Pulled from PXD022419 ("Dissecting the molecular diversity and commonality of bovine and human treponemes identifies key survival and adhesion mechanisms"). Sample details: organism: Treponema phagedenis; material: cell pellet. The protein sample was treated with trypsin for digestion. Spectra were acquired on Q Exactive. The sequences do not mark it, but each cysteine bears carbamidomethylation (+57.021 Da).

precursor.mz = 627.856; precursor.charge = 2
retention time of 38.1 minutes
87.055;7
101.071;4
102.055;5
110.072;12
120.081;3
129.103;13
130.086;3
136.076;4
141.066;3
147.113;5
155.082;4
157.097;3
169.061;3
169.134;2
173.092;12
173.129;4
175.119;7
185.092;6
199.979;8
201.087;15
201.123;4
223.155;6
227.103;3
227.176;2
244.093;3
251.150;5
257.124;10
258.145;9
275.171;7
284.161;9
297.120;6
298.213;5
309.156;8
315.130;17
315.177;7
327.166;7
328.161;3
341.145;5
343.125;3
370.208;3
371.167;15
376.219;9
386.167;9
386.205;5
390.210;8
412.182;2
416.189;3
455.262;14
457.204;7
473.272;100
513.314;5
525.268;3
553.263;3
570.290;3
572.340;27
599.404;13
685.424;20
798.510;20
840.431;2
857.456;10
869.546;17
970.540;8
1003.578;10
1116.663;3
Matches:
1. AENAALIVPTQK - high, 99%
Elemental formula: C55H95N15O18
Calculated mass: 1253.6980 Da
Neutral mass: 1253.697 Da
Fragment matches: 147.113 -> y1, 275.171 -> y2, 376.219 -> y3, 473.272 -> y4, 572.340 -> y5, 685.424 -> y6, 798.510 -> y7, 869.546 -> y8, 201.087 -> b2, 315.130 -> b3, 386.167 -> b4, 457.204 -> b5, 570.290 -> b6, 129.103 -> y1-18, 130.086 -> y1-17, 258.145 -> y2-17, 455.262 -> y4-18, 297.120 -> b3-18, 553.263 -> b6-17, 173.092 -> a2, 227.176 -> int. LI, 244.093 -> int. EN, 257.124 -> int. NAA, 298.213 -> int. ALI, 309.156 -> int. PTQ-18, 327.166 -> int. PTQ, 370.208 -> int. NAAL, 87.055 -> N immonium, 101.071 -> Q immonium, 102.055 -> E immonium